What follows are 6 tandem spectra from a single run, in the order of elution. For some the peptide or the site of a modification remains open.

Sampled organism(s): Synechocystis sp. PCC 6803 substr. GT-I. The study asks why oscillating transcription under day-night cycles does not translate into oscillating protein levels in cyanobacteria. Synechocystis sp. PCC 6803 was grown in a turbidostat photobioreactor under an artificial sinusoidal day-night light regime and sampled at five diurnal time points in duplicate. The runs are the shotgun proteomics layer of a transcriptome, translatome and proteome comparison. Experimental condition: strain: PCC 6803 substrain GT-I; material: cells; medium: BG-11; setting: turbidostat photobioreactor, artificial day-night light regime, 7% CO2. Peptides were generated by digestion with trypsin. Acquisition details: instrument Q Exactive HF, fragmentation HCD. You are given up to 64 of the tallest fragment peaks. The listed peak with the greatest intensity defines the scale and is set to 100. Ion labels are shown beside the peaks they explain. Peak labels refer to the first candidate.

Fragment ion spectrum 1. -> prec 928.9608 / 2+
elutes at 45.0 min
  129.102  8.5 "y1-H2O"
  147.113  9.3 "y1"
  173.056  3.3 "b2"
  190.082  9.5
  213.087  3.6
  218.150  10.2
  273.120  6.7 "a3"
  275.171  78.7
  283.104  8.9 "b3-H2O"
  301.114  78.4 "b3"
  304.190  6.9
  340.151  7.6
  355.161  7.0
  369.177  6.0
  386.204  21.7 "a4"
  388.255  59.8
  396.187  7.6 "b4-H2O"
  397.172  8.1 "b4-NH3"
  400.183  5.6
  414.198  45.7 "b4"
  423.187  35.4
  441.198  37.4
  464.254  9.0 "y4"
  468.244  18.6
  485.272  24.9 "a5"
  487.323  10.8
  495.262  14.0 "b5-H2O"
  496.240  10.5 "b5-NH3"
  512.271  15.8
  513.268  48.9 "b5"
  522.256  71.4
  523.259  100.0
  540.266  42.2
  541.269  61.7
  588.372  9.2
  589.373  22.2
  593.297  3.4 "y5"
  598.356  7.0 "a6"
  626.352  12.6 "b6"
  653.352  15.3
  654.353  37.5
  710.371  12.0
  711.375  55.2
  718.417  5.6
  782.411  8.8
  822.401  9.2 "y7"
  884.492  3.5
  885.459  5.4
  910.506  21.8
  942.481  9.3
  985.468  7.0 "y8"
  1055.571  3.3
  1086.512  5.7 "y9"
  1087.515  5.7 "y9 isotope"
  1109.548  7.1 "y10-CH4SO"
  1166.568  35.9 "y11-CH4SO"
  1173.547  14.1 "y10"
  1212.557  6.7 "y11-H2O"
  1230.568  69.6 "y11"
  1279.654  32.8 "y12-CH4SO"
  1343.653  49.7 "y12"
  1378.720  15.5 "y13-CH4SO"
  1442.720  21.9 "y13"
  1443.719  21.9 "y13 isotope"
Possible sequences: {"N[Deamidated]GQIVIGSTYTQEM[Oxidation]GLK selected as M+1": "90%"}
PTMs: deamidation on N1 and oxidation on M14 | Formula: C79H130N20O29S | Calculated mass: 1854.9033 Da | Bond coverage: 12 of 16 | Residues the ladder does not order: N1-G2, T11-Q12, M14-L16

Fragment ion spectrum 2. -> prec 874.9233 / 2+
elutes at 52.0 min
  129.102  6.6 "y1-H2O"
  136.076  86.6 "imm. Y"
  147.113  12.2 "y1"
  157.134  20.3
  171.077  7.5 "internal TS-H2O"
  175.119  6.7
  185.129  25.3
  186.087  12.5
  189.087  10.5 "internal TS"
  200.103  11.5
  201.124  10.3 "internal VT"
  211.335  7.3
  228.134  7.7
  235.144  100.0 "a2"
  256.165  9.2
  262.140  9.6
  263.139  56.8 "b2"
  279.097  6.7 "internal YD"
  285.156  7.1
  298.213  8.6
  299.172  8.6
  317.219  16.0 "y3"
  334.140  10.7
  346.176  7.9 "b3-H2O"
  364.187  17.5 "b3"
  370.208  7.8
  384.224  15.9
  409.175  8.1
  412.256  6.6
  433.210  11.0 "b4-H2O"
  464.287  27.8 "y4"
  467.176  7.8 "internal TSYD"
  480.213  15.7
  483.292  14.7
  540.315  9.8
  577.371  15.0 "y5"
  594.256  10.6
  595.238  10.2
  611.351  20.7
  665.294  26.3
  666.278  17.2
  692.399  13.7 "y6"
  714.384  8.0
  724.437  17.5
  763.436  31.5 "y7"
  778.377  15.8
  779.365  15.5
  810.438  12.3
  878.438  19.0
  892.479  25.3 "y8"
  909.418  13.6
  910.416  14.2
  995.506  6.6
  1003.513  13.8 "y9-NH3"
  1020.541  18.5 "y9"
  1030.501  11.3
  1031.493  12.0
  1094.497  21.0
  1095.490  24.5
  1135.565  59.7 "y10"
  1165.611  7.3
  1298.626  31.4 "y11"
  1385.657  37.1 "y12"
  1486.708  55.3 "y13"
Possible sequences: {"YVTSYDQEADIFGLK": "99%"}
PTMs: none | Formula: C80H117N17O27 | Calculated mass: 1747.8305 Da | Bond coverage: 12 of 14 | Termini: one end was not made by the enzyme | Residues the ladder does not order: Y1-V2, G13-L14

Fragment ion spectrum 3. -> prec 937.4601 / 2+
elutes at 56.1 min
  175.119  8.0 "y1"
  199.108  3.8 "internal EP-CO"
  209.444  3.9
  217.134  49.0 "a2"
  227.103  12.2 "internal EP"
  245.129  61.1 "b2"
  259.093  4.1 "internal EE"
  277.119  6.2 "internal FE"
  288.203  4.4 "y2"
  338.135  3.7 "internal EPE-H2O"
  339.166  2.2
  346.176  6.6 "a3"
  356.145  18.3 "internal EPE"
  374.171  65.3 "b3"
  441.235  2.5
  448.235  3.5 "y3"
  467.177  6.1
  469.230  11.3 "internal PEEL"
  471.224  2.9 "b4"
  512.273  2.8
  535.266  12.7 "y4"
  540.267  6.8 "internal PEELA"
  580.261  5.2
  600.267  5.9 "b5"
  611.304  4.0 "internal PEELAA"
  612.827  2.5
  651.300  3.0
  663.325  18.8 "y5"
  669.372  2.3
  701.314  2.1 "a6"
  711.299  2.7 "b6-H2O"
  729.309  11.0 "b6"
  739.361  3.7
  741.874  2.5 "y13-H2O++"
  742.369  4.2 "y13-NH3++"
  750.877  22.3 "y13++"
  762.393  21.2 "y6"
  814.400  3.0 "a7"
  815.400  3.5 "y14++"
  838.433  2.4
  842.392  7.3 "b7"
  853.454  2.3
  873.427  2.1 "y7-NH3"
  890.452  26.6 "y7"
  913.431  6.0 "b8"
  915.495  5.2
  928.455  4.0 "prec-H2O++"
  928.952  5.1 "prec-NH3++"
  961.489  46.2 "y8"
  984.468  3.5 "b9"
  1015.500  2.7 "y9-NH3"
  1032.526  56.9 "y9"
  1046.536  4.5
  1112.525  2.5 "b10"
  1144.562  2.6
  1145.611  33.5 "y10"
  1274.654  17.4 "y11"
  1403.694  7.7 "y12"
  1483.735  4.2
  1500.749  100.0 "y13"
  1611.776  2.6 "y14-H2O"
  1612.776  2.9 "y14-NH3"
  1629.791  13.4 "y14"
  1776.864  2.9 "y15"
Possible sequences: {"PFEPEELAAQVQSC[Carbamidomethyl]LR": "99%"}
PTMs: carbamidomethylation on C14 | Formula: C81H128N22O27S | Calculated mass: 1872.9040 Da | Bond coverage: 15 of 15 | Residues the ladder does not order: none

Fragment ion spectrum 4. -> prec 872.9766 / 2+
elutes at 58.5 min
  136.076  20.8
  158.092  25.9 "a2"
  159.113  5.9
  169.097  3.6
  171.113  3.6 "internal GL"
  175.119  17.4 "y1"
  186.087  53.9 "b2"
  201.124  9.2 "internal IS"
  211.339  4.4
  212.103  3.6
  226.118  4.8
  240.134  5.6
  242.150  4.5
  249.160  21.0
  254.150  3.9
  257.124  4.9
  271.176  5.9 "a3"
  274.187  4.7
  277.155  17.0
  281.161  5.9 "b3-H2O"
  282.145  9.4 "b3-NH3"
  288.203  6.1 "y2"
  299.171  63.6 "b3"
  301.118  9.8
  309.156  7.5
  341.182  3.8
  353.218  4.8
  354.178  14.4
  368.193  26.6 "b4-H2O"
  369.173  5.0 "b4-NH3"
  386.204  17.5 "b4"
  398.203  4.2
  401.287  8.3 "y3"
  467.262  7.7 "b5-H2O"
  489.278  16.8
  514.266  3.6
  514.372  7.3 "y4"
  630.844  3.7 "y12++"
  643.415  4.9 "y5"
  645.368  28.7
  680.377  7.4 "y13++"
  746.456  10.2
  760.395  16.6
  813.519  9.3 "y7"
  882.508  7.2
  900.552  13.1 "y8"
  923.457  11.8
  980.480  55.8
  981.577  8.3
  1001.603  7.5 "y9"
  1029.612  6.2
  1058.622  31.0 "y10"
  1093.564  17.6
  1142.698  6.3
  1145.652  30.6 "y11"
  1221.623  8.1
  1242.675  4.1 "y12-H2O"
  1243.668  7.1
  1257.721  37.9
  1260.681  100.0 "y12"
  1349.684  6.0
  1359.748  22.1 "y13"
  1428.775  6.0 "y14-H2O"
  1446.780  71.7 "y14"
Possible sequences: {"NAISVN[Deamidated]SGTSGLEILLR": "99%"}
PTMs: deamidation on N6 | Formula: C74H129N21O27 | Calculated mass: 1743.9367 Da | Bond coverage: 14 of 16 | Residues the ladder does not order: N1-A2, G11-L12

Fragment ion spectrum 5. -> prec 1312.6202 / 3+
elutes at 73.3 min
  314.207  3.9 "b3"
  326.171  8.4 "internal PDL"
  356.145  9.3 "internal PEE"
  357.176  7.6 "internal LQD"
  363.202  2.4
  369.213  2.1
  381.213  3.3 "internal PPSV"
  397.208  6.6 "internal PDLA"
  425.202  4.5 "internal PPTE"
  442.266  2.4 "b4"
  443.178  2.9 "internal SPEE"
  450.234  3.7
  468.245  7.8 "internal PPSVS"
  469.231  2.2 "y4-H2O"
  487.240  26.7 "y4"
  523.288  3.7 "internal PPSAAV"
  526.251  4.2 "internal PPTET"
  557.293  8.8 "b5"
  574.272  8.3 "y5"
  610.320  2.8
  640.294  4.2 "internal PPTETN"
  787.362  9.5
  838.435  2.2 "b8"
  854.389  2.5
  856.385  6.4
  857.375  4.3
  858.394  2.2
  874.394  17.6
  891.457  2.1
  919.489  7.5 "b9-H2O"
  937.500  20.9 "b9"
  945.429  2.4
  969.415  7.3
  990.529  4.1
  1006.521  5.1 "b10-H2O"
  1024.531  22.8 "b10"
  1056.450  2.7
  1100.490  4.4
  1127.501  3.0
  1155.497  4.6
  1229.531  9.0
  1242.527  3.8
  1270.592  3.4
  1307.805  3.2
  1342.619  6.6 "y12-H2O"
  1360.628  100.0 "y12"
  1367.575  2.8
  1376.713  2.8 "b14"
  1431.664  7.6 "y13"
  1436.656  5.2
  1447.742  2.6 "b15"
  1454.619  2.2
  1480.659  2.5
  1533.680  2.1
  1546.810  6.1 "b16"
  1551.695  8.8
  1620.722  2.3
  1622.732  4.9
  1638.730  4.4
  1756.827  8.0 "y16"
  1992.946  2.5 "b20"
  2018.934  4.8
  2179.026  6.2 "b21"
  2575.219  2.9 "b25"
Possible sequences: {"SLLQDPPSVSPPSAAVSEDDWPDLAPPTETNFSPEEI selected as M+1": "90%"}
PTMs: none | Formula: C174H260N40O64 | Calculated mass: 3933.8320 Da | Bond coverage: 15 of 36 | Residues the ladder does not order: S1-L3, P6-S8, P11-A14, S17-D20, P22-L24, P26-F32, P34-I37

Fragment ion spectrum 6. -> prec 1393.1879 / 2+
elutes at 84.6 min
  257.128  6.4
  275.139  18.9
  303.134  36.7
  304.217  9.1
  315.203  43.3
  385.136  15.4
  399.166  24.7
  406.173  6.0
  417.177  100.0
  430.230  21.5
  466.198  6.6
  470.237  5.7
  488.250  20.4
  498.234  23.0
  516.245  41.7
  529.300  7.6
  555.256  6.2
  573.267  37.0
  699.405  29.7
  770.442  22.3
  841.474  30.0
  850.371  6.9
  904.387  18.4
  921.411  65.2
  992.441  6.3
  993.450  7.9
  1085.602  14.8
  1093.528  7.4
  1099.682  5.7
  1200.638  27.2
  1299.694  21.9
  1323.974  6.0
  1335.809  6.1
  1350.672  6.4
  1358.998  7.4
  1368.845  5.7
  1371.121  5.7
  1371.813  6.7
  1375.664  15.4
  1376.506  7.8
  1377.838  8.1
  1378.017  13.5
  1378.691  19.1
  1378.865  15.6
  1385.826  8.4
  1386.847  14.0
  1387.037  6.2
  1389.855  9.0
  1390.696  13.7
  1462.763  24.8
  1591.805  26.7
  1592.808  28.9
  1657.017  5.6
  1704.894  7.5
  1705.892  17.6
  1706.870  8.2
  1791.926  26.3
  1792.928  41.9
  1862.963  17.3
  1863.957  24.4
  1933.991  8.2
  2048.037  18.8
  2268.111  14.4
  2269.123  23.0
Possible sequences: unknown